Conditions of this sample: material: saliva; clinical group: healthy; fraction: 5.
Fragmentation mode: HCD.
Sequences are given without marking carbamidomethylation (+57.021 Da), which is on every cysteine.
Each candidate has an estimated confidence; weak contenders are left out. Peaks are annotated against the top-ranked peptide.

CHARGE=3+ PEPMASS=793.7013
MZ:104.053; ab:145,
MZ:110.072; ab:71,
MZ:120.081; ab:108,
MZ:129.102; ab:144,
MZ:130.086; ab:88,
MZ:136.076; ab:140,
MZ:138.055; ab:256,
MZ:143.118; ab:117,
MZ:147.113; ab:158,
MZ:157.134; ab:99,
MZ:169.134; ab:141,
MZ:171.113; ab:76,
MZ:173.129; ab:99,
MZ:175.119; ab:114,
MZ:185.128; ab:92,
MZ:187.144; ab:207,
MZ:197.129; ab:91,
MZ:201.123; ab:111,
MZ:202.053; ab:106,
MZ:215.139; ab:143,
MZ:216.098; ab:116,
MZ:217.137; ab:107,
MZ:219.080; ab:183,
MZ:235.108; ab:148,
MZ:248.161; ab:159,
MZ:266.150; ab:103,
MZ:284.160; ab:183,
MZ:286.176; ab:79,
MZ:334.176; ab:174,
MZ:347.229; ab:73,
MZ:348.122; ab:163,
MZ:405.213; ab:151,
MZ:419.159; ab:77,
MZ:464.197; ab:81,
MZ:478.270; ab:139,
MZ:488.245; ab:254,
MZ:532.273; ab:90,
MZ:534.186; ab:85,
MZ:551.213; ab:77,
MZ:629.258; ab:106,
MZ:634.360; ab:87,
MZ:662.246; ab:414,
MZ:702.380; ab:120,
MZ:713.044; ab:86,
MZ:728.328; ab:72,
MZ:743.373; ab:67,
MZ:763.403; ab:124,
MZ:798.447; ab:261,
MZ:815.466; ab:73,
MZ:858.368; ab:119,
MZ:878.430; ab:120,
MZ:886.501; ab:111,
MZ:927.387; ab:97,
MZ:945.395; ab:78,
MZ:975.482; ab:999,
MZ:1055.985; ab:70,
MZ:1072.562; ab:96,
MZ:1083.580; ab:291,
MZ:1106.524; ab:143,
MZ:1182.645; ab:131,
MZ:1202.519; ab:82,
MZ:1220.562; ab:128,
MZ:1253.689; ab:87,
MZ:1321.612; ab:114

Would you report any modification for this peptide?
Yes, it has oxidation on M2.

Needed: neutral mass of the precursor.
The value is 2378.082 Da, the product of (m/z − 1.00728) and 3.

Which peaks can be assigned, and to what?
mz,ion
104.053,imm(M)
129.102,y1-H2O
130.086,y1-NH3
147.113,y1
169.134,int(PV-CO)
173.129,int(SL-CO)
187.144,int(LT-CO)
197.129,int(PV)
201.123,int(SL)
215.139,int(LT)
216.098,int(TN)
219.080,b2
248.161,y2
266.150,int(PVS-H2O)
284.160,int(PVS)
347.229,y3
348.122,b3
419.159,b4
478.270,y4
488.245,y9++
534.186,b5
629.258,int(PDEGVM)
634.360,y6
662.246,b6
763.403,y7
858.368,b8
878.430,y8
927.387,b9-H2O
945.395,b9
975.482,y9
1106.524,y10
1220.562,y11
1321.612,y12

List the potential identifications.
#1 AM[Oxidation]EADQPVSLTNMPDEGVMVTK, confident

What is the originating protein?
Interleukin-1 receptor antagonist protein (IL1RN, P18510), residues 149 to 170.